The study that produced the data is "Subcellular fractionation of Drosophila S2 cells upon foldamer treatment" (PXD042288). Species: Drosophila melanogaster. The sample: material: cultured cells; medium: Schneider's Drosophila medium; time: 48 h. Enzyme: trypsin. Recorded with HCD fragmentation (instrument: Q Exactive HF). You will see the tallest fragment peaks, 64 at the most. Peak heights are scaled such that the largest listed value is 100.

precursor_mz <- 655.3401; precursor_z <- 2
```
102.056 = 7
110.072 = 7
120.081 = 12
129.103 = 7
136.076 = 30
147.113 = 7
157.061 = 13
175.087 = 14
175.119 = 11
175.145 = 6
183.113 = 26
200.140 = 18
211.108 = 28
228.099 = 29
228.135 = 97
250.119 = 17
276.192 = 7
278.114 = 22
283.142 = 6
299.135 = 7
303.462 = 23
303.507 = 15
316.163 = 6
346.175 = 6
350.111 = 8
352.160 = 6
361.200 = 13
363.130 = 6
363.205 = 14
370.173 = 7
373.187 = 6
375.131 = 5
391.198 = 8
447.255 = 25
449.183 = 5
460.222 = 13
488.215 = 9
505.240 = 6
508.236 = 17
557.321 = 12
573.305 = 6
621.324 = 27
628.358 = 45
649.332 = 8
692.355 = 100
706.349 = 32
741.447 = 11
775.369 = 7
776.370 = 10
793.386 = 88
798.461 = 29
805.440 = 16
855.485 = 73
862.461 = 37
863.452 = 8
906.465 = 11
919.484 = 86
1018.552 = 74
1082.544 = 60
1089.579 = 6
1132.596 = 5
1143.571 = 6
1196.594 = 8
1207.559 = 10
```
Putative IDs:
  LNYGGIALM[+15.9949]WR (confidence 0.99)
PTMs: oxidation on M9
Molecular formula: C60H92N16O15S
Monoisotopic mass: 1308.6649 Da
Protein match: 6-phosphogluconate dehydrogenase, decarboxylating (Pgd, P41572)
Neutral mass: 1308.666 Da
Peak annotations: y1 at 175.12 | y2 at 361.20 | y3 at 508.24 | y4 at 621.32 | y5 at 692.36 | y6 at 805.44 | y7 at 862.46 | y8 at 919.48 | y9 at 1082.54 | y10 at 1196.59 | b2 at 228.14 | b3 at 391.20 | b5 at 505.24 | y4-64 at 557.32 | y5-64 at 628.36 | y6-64 at 741.45 | y7-64 at 798.46 | y8-64 at 855.49 | y9-64 at 1018.55 | y10-64 at 1132.60 | b2-17 at 211.11 | b3-18 at 373.19 | b5-17 at 488.22 | a2 at 200.14 | a3 at 363.21 | internal NY-28 at 250.12 | internal NY at 278.11 | immonium Y at 136.08